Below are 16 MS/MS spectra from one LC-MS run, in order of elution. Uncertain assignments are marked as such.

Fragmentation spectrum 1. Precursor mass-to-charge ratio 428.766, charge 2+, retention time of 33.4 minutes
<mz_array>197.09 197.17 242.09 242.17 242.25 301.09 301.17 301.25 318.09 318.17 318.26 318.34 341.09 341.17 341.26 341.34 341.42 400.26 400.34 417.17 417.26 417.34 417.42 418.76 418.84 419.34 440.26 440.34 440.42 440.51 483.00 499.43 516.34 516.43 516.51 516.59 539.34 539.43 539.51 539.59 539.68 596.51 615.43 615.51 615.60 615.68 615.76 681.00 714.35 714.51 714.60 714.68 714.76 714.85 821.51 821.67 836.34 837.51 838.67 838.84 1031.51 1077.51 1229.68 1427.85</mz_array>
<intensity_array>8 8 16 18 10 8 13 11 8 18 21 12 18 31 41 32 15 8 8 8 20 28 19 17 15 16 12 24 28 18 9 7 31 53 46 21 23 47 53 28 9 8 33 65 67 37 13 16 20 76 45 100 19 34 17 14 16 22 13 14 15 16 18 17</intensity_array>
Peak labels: 318.26: y3 +GNK, 417.34: y4 +V, 516.43: y5 +V, 615.60: y6 +V, 714.68: y7 +V, 242.17: b3 +AAV, 341.26: b4 +V, 440.42: b5 +V, 539.51: b6 +V, 596.51: b7 +G, 301.17: y3-NH3, 400.34: y4-NH3, 499.43: y5-NH3
Candidate: AAVVVVGNK (prob. 0.99)
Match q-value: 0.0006 | Protein match: Small ribosomal subunit protein uS5 (rpsE, Q6MSP2) | Location: 71-79 | Peptide ends: one end was not made by the enzyme

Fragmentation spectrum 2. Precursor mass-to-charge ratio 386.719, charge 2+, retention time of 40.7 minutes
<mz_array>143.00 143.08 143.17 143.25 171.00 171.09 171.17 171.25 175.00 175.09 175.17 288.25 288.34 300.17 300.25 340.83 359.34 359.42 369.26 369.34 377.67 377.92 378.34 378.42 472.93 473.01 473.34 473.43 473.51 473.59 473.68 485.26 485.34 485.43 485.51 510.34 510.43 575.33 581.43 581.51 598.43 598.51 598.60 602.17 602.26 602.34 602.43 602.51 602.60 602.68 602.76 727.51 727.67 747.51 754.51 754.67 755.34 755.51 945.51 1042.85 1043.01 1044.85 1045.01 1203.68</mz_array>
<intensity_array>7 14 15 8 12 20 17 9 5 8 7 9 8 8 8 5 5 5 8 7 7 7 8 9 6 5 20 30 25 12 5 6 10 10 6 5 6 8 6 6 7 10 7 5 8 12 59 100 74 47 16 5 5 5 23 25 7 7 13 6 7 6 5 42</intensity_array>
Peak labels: 175.09: y1 +R, 288.25: y2 +L, 359.34: y3 +A, 473.43: y4 +N, 602.51: y5 +E, 171.09: b2 +GL, 300.17: b3 +E, 485.43: b5 +NA, 598.51: b6 +L, 581.51: b6-NH3, 143.17: a2, 377.92: precursor-H2O^2
Candidate: GLENALR (prob. 0.65)

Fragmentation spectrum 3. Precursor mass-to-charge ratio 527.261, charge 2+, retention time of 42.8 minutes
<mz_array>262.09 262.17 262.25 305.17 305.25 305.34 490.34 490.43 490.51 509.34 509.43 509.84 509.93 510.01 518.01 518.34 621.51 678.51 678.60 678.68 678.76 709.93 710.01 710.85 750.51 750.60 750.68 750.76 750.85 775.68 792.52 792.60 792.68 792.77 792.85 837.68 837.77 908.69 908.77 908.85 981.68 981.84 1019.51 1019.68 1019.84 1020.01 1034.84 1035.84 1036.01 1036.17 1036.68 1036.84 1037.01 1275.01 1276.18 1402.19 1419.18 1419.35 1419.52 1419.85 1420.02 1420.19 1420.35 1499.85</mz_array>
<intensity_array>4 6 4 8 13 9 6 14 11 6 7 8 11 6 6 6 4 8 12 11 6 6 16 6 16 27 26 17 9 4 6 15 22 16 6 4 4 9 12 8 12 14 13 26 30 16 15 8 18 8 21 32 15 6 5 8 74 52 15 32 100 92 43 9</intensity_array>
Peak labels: 490.43: y4, 621.51: y5 +M, 678.60: y6 +G, 792.68: y7 +N, 262.17: b2 +FN, 775.68: y7-NH3, 518.34: precursor-H2O^2
Candidate: FNNGMTTIR (prob. 0.65)

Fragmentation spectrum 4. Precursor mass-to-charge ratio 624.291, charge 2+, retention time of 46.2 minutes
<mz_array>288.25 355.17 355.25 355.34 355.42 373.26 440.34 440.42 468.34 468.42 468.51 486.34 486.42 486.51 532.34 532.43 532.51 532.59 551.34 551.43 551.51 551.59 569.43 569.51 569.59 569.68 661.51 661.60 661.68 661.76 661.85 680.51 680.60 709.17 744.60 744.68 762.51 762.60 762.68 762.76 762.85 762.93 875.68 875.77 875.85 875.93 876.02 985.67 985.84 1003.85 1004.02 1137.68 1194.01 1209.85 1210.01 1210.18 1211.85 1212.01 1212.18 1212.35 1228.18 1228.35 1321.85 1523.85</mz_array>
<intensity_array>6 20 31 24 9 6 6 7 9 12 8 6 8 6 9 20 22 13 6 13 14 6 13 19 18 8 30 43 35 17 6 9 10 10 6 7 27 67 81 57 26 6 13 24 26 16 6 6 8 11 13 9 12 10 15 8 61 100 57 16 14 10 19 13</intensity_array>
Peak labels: 288.25: y2 +LR, 532.51: y4 +DE, 661.60: y5 +E, 762.68: y6 +T, 875.85: y7 +L, 1003.85: y8 +Q, 486.42: b4, 744.68: y6-H2O, 985.84: y8-H2O, 355.25: b3-H2O, 468.42: b4-H2O, 569.51: b5-H2O
Candidate: EDQLTEDELR (prob. 0.90)
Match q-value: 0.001 | Protein match: Lon protease (lon, Q6MTF4) | Location: 534-543 | Peptide ends: one end was not made by the enzyme

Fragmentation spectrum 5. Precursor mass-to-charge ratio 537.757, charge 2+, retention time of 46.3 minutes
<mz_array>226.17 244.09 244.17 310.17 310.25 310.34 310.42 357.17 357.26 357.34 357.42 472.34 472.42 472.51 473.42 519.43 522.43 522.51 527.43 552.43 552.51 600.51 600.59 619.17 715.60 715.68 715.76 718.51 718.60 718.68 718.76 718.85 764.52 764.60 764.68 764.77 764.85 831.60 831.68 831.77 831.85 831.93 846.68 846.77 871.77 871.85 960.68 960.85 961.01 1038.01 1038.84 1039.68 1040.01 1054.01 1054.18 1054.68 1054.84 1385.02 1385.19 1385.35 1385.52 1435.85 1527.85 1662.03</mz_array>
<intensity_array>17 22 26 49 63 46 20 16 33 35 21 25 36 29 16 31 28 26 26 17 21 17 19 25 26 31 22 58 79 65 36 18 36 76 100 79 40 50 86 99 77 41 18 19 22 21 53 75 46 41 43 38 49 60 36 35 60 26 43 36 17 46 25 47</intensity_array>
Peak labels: 718.60: y6, 831.77: y7 +I, 960.85: y8 +E, 244.17: b2 +NE, 357.34: b3 +I, 472.42: b4 +D, 226.17: b2-H2O
Candidate: NEIDEAIDR (prob. 0.45)

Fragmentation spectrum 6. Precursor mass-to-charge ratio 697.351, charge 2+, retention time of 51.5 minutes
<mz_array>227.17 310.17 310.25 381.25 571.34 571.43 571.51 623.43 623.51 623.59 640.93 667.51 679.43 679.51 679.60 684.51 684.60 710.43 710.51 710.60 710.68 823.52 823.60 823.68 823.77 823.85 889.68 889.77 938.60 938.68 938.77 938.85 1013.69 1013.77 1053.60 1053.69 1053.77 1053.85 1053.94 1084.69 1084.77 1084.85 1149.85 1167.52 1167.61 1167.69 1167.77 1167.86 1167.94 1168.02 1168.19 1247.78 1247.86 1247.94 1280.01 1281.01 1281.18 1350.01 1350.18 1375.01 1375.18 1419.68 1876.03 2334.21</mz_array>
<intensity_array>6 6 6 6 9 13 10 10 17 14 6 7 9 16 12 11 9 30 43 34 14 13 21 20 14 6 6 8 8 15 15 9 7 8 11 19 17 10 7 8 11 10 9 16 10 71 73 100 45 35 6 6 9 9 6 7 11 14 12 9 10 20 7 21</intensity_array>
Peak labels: 310.17: y2 +YK, 381.25: y3 +A, 623.51: y5 +NQ, 710.51: y6 +S, 823.60: y7 +L, 938.68: y8 +D, 1053.69: y9 +D, 1167.86: y10 +N, 1281.01: y11 +I, 640.93: y11^2, 227.17: b2 +LI, 571.43: b5 +NDD, 684.51: b6 +L, 1013.77: b9 +SNQ, 1084.77: b10 +A, 1247.86: b11 +Y, 1149.85: y10-H2O, 667.51: b6-NH3
Candidate: LINDDLSNQAYK (prob. 0.90)
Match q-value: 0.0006 | Protein match: Glucose-6-phosphate isomerase (pgi, Q6MTA3) | Location: 228-239 | Peptide ends: one end was not made by the enzyme

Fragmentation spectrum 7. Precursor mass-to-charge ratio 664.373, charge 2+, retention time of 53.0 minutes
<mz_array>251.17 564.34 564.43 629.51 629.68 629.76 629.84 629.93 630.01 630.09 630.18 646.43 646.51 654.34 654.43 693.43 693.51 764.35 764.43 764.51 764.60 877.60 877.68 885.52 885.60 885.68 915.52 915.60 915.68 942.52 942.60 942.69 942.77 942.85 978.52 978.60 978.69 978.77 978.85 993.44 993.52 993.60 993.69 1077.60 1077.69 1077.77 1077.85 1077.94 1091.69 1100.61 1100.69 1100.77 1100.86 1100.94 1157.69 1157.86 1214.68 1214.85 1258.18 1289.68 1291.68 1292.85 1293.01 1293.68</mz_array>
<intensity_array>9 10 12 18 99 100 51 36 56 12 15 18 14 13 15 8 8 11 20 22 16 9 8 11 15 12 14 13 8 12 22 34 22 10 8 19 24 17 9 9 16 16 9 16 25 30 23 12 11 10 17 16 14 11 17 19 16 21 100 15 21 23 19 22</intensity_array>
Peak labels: 693.51: y6, 764.51: y7 +A, 877.60: y8 +I, 978.69: y9 +T, 1077.77: y10 +V, 1214.85: y11 +H, 251.17: b2 +IH, 564.43: b5 +VTI
Candidate: IHVTIATGQPYK (prob. 0.80)

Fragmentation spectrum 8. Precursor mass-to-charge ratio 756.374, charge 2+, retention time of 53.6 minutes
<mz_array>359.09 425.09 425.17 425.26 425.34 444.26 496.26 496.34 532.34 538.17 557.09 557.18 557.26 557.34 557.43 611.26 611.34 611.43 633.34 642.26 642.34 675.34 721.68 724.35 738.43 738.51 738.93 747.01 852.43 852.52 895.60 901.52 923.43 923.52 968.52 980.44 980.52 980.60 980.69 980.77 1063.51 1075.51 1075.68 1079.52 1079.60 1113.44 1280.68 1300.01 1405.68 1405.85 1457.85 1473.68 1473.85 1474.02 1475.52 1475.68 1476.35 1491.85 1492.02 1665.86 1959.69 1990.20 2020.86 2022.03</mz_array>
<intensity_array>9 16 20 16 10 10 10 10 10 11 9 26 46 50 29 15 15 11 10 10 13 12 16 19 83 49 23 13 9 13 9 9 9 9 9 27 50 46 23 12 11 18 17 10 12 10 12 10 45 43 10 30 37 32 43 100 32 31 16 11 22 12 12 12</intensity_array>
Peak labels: 496.26: y4, 611.34: y5 +N[Deamidated], 724.35: y6 +L, 852.52: y7 +Q, 923.52: y8 +A, 980.52: y9 +G, 1079.60: y10 +V, 532.34: b5, 901.52: b9, 642.34: b7-H2O
Candidate: STLMVGAQLN[Deamidated]GEYK (prob. 0.90)
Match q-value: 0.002 | Protein match: L-lactate dehydrogenase (ldh, P62054) | Location: 253-266

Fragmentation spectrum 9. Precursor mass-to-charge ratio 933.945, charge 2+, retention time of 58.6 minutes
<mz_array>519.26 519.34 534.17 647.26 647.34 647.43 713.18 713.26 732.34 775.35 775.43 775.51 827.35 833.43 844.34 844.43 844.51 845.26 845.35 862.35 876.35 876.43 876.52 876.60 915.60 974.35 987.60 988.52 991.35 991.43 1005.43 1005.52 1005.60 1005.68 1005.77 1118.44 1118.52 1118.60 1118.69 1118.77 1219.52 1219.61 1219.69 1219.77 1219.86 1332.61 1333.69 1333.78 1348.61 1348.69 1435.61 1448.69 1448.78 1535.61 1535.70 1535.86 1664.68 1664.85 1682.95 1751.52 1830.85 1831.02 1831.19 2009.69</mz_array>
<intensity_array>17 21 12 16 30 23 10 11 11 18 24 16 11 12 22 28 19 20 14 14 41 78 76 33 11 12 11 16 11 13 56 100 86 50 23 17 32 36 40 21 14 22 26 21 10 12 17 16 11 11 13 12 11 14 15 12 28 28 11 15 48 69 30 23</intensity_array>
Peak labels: 519.34: y5, 647.34: y6 +Q, 775.43: y7 +Q, 876.43: y8 +T, 1005.52: y9 +E, 1118.69: y10 +I, 1219.69: y11 +T, 1333.69: y12 +N, 1448.69: y13 +D, 1535.70: y14 +S, 1682.95: y15 +F, 534.17: b5, 862.35: b8 +NTI, 991.43: b9 +E, 1348.69: b12 +TQQ, 1435.61: b13 +S, 987.60: y9-H2O, 988.52: y9-NH3, 732.34: b7-NH3, 844.43: b8-H2O, 974.35: b9-NH3, 1664.85: y15-H2O or a16
Candidate: SPFSDNTIETQQSGLSR (prob. 0.99)
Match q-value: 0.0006 | Protein match: Export membrane family protein (TS59_0520, A0AAE2EIW3) | Location: 83-99 | Peptide ends: one end was not made by the enzyme

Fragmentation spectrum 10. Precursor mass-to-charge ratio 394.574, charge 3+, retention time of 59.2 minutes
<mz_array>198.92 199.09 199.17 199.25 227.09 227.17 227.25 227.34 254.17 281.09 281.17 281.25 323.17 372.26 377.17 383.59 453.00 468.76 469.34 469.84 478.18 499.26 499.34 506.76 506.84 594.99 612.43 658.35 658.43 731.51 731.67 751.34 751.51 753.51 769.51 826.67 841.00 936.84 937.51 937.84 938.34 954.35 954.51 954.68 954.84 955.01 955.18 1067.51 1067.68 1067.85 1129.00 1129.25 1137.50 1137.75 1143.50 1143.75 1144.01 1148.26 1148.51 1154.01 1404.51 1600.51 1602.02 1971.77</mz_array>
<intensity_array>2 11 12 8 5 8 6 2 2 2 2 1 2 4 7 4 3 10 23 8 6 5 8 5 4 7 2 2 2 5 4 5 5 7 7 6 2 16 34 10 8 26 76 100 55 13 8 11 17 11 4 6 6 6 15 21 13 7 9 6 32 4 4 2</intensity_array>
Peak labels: 499.34: y5, 612.43: y6 +I, 954.68: y9 +QLT, 478.18: y9^2, 1067.68: y10 +I, 227.17: b2 +LI, 769.51: b7, 937.51: y9-NH3, 468.76: y9-H2O^2, 751.51: b7-H2O, 199.25: a2
Candidate: LIQLTISGAHK picked at isotope +1 (prob. 0.98)
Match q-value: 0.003 | Protein match: Phosphoenolpyruvate-protein phosphotransferase (ptsI, A0AAE2EHF9) | Location: 484-494

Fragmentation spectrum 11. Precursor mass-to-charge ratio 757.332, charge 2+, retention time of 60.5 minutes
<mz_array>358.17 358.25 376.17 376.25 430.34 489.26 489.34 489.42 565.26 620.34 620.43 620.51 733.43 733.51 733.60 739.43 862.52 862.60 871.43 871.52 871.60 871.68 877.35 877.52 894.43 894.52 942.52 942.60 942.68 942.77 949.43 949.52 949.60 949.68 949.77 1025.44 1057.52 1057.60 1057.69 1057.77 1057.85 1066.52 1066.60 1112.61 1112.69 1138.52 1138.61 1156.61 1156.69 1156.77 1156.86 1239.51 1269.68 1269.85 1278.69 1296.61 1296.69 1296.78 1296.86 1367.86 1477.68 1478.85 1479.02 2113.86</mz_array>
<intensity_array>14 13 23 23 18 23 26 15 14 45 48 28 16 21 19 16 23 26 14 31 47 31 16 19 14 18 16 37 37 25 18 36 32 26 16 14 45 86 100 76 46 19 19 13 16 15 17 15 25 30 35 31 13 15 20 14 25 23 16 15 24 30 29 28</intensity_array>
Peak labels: 376.25: y3 +NSR, 489.34: y4 +I, 620.43: y5 +M, 733.51: y6 +I, 862.60: y7 +E, 949.52: y8 +S, 1112.69: y9 +Y, 565.26: b5, 894.52: b8 +SEI, 1025.44: b9 +M, 1138.61: b10 +I, 877.52: b8-NH3, 358.17: y3-H2O or y6-H2O^2
Candidate: DGNDYSEIMINSR (prob. 0.90)
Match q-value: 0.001 | Protein match: Amidase family protein (TS59_0837, A0AAE2EI44) | Location: 332-344 | Peptide ends: one end was not made by the enzyme

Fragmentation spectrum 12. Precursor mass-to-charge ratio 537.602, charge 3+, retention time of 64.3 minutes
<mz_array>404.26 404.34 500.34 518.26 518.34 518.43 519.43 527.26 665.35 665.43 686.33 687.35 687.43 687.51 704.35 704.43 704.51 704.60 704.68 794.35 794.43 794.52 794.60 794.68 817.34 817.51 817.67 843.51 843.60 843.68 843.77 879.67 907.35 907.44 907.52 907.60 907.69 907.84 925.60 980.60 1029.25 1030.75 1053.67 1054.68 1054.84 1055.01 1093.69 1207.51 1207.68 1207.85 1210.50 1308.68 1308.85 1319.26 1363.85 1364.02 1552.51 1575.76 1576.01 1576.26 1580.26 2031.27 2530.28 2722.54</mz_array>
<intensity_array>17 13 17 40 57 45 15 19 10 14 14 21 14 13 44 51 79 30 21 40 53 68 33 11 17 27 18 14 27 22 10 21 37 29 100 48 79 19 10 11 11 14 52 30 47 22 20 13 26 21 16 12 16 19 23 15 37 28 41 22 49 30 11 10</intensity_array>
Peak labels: 404.26: y3 +TQR, 518.34: y4 +N, 704.51: y5 +W, 817.51: y6 +I, 665.43: b6, 794.52: b7 +E, 907.52: b8 +I, 1093.69: b9 +W, 1207.68: b10 +N, 1308.85: b11 +T, 500.34: y4-H2O, 686.33: y5-H2O, 687.35: y5-NH3
Candidate: VEHDAIEIWNTQR (prob. 0.90)
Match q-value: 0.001 | Protein match: Glycerol kinase (glpK, Q6MTY7) | Location: 47-59 | Peptide ends: one end was not made by the enzyme

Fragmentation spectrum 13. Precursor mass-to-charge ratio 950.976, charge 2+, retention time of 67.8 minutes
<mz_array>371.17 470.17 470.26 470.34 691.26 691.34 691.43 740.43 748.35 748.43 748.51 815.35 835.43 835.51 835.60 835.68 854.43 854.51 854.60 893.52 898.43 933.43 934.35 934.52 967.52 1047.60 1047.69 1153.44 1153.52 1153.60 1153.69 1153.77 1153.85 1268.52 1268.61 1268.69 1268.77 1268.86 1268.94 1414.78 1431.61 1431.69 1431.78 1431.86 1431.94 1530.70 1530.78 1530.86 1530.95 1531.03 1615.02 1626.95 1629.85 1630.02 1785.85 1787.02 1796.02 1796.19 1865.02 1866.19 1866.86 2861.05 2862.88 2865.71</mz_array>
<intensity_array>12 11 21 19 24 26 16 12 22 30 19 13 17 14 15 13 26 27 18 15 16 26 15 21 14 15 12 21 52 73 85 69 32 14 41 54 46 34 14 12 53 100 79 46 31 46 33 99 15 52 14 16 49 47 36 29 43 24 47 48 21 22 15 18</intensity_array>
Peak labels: 740.43: y6, 854.51: y7 +N, 967.52: y8 +I, 1153.69: y10 +GE, 1268.69: y11 +D, 1431.69: y12 +Y, 1530.86: y13 +V, 1629.85: y14 +V, 815.35: y14^2, 1785.85: y16 +GV, 893.52: y16^2, 371.17: b4, 470.26: b5 +V, 748.43: b7 +YD, 1047.60: b10 +GEI, 1626.95: b15, 1414.78: y12-NH3, 1787.02: y16 M+1
Candidate: N[Deamidated]GVVVYDGEINSLQHQK (prob. 0.95)
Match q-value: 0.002 | Protein match: Translation initiation factor IF-2 (infB, Q6MTQ0) | Location: 567-583

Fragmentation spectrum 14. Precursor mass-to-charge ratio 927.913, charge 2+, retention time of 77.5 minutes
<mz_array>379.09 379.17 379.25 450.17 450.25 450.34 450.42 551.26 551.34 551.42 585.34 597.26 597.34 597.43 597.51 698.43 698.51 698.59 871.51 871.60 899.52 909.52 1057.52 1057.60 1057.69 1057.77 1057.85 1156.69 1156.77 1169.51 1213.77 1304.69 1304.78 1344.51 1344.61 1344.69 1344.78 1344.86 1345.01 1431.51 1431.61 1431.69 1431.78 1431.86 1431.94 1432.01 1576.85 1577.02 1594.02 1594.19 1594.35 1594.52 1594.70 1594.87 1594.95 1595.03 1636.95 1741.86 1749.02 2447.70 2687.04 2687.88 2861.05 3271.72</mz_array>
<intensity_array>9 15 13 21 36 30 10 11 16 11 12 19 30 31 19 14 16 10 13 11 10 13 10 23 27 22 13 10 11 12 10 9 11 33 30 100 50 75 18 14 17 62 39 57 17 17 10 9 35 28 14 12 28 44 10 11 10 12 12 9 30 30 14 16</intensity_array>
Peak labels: 551.34: y5, 1344.69: y11, 1431.69: y12 +S, 1594.87: y13 +Y, 1741.86: y14 +F, 871.51: y14^2, 1304.78: b10, 1576.85: y13-H2O
Candidate: IFYSPNC[Carbamidomethyl]C[Carbamidomethyl]YVFAEGK (prob. 0.60)

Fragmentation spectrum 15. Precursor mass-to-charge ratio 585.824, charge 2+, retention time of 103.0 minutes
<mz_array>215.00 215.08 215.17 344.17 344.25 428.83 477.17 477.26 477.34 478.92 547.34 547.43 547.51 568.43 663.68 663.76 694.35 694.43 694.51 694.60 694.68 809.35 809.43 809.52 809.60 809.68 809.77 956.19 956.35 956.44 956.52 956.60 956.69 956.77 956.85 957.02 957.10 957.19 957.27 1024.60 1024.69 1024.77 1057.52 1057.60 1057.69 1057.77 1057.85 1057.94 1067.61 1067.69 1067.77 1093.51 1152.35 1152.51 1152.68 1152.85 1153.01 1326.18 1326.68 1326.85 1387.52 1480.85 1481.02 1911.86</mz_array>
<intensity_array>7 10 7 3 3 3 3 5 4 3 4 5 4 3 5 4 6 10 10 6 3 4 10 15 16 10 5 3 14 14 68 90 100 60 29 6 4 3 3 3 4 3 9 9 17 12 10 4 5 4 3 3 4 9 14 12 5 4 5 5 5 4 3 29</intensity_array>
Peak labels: 547.43: y5, 694.51: y6 +F, 809.60: y7 +D, 956.69: y8 +F, 478.92: y8^2, 1057.69: y9 +T, 215.08: b2 +IT, 477.26: b4 +FD, 1024.69: b9, 344.25: b3-H2O
Candidate: ITFDFSSLLK (prob. 0.90)
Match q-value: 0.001 | Protein match: Transketolase (tkt, A0AAE2EHI4) | Location: 332-341 | Peptide ends: one end was not made by the enzyme

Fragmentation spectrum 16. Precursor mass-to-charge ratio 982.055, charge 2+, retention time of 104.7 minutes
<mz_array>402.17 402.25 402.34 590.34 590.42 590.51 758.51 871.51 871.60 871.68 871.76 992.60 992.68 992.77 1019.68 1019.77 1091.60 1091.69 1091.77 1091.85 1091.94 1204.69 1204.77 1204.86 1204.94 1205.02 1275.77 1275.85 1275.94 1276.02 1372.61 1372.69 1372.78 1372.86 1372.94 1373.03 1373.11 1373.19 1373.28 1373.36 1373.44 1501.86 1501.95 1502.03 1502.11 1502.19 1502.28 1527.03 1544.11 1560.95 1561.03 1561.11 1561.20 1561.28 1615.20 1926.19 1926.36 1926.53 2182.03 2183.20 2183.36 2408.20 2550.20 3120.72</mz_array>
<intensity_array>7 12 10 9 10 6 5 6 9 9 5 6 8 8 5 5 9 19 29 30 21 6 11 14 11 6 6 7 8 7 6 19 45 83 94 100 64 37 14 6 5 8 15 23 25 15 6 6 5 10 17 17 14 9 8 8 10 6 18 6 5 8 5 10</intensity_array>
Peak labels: 992.68: y9, 1091.85: y10 +V, 1204.86: y11 +I, 1275.94: y12 +A, 1373.03: y13 +P, 1502.11: y14 +E, 1615.20: y15 +I, 590.42: b5, 758.51: b7 +PA, 871.60: b8 +I, 1527.03: b14
Candidate: FSLIEPAIVDTNLLSTTK picked at isotope +1 (prob. 0.75)

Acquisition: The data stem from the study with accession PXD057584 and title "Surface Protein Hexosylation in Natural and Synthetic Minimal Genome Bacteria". Species in the dataset: Mycoplasmoides genitalium G37 and Mycoplasma mycoides subsp. capri str. GM12. The study tests whether the surface protein hexosylation system, which uses hexoses cleaved from exogenous oligosaccharides, is conserved in minimal-genome mycoplasmas, including the synthetic minimal bacterium JCVI-Syn3A. Membrane-enriched proteins were digested and analysed by LC-MS/MS to find hexosylated peptides and sites. Stationary-phase cells grown in SP4 with maltose, PBS-washed, osmotically lysed, membranes pelleted at 36,000 x g; Rapigest, reduction/alkylation, trypsin/Lys-C digest, C18 cleanup; nanoLC C18 on Orbitrap Velos Pro, top-18 CID DDA. The sample: strain: JCVI-Syn3A; material: membrane-enriched cell fraction; genotype: synthetic minimal genome; medium: SP4 medium with 3 mg/mL maltose; time: stationary phase; extract: trypsin/Lys-C digest, C18 cleanup. The proteins were cleaved with trypsin. The instrument used was LTQ Orbitrap Velos Pro. MS2 resolution: low (0.5 m/z tolerance).